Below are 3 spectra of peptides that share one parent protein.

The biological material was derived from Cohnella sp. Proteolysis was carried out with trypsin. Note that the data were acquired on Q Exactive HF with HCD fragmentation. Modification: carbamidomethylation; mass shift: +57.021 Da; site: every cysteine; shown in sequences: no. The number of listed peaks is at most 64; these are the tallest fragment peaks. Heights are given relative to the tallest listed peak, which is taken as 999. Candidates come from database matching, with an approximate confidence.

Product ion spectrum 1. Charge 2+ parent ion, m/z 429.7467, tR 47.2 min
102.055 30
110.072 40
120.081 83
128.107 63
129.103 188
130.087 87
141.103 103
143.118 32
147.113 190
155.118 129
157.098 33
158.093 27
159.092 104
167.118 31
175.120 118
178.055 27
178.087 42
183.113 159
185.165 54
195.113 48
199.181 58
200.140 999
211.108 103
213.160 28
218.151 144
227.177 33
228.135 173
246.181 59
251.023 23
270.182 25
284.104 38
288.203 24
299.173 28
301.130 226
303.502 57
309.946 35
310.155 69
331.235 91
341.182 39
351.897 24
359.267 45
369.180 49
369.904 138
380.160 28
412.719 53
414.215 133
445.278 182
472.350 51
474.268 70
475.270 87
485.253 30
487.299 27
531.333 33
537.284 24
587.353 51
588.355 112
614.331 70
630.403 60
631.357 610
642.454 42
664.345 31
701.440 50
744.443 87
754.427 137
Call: NIWNIAK (confidence 99%)
Peak labels:
y1-H2O 129.103
y1-NH3 130.087
y1 147.113
W immonium 159.092
a2 200.140
b2-NH3 211.108
y2 218.151
b2 228.135
internal NIA 299.173
internal WN 301.130
y3 331.235
b3 414.215
y4 445.278
internal WNIA 485.253
y5-NH3 614.331
y5 631.357
y6 744.443

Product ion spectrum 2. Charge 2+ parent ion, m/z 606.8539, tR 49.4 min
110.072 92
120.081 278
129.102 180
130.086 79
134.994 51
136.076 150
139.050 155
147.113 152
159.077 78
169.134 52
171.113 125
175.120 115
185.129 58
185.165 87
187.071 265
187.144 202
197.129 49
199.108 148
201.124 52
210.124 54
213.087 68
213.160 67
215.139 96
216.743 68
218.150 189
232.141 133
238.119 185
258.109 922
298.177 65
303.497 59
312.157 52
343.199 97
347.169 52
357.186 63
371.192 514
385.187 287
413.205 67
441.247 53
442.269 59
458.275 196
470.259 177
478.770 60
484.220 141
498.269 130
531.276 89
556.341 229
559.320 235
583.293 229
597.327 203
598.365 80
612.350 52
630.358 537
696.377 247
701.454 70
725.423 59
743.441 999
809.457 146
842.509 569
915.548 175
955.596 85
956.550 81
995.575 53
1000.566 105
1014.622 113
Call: DAALVLATPSVR (confidence 99%)
Peak labels:
a2 159.077
internal TP-CO 171.113
y1 175.120
internal AL 185.129
internal LV-CO 185.165
b2 187.071
internal TP 199.108
internal LV 213.160
b3 258.109
a4 343.199
b4 371.192
y4-NH3 441.247
a5 442.269
y4 458.275
b5 470.259
y5 559.320
y6-H2O 612.350
y6 630.358
y7 743.441
y8 842.509
y9 955.596

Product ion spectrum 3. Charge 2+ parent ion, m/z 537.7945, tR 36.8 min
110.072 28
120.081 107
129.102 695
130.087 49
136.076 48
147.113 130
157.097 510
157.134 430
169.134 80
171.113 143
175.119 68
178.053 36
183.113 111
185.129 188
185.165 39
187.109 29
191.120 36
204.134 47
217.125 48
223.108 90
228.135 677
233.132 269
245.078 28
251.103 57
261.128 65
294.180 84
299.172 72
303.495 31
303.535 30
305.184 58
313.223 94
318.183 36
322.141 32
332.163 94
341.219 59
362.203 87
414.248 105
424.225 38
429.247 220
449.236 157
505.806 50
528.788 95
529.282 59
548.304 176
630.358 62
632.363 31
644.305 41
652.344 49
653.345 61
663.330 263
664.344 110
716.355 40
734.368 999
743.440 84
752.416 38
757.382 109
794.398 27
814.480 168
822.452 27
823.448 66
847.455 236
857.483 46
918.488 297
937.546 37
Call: GVAIADVSGTGK (confidence 99%)
Peak labels:
a2 129.102
y1-NH3 130.087
y1 147.113
b2 157.097
internal AI-CO 157.134
internal VA 171.113
internal AI 185.129
y2-NH3 187.109
y2 204.134
b3 228.135
y3 305.184
a4 313.223
b4 341.219
y4 362.203
y5 449.236
p-H2O²⁺ 528.788
p-NH3²⁺ 529.282
y6 548.304
y7 663.330
y8-H2O 716.355
y8 734.368
y9 847.455
y10 918.488

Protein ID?
Dihydrolipoamide acetyltransferase component of pyruvate dehydrogenase complex (KB449_11990, A0ABT6TGI3, Cohnella hashimotonis).

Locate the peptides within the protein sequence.
DAALVLATPSVR (142-153), GVAIADVSGTGK (160-171), NIWNIAK (337-343).

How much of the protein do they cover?
Covered residues: 31/451 (7%).